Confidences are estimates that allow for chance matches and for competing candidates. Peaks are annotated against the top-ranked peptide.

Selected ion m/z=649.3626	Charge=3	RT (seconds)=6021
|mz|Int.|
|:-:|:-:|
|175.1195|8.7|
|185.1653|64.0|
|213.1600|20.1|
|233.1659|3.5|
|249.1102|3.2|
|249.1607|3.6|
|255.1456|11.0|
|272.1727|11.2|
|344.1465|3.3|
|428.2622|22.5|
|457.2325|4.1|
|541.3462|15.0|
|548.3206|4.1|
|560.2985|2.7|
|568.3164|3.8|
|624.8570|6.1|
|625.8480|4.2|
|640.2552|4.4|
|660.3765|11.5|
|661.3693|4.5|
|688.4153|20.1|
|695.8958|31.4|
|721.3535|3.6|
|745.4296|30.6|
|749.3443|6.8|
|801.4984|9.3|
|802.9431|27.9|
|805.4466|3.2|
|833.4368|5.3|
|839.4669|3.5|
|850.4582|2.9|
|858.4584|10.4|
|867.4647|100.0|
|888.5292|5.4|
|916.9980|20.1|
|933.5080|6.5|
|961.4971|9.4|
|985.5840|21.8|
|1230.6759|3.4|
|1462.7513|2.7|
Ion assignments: -
First choice: none found
Measured neutral mass: 1945.066 Da

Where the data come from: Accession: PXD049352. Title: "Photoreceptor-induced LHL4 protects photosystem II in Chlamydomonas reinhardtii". The sample was sourced from Chlamydomonas reinhardtii. The protease used was trypsin. Instrument used: Orbitrap Exploris 480.